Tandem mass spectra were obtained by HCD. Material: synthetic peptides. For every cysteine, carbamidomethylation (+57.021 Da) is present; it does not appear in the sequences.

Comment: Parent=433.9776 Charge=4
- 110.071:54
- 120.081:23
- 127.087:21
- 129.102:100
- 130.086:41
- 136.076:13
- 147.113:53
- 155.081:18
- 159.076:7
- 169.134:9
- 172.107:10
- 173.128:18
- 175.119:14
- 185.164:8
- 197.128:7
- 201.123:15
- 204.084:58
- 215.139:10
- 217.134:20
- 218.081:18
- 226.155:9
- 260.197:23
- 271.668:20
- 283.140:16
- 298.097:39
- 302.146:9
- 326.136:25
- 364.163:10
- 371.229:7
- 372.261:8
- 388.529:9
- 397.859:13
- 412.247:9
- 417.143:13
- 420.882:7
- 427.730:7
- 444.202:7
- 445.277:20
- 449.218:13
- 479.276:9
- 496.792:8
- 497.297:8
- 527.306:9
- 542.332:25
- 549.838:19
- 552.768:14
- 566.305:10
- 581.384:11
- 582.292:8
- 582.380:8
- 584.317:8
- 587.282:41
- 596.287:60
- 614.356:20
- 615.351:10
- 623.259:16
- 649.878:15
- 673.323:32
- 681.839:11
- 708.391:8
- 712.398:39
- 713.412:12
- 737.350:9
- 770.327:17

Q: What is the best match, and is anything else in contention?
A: HCHAELRLSSPGQLK
Confidence: very strong

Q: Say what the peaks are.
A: 110.071 = imm. H, 127.087 = PG-CO internal, 129.102 = y1-H2O, 130.086 = y1-NH3, 147.113 = y1, 155.081 = PG internal, 173.128 = LS-CO internal, 201.123 = LS internal, 218.081 = b3^2+, 260.197 = y2, 271.668 = y5^2+, 283.140 = PGQ internal, 298.097 = b2, 302.146 = b7^3+, 371.229 = y3-NH3, 397.859 = b10^3+, 417.143 = b3-H2O, 444.202 = b7-NH3^2+, 445.277 = y4, 449.218 = b12^3+, 479.276 = y13^3+, 542.332 = y5, 549.838 = y10^2+, 552.768 = b9^2+, 587.282 = b10-H2O^2+, 596.287 = b10^2+, 614.356 = y11^2+, 649.878 = y12^2+, 673.323 = b12^2+, 737.350 = b13^2+

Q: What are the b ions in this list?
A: b2, b3, b7, b9, b10, b12 and b13.

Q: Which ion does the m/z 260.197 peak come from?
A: At m/z 260.197 the ion is y2, which denotes the last 2 residues (LK), charge 1+.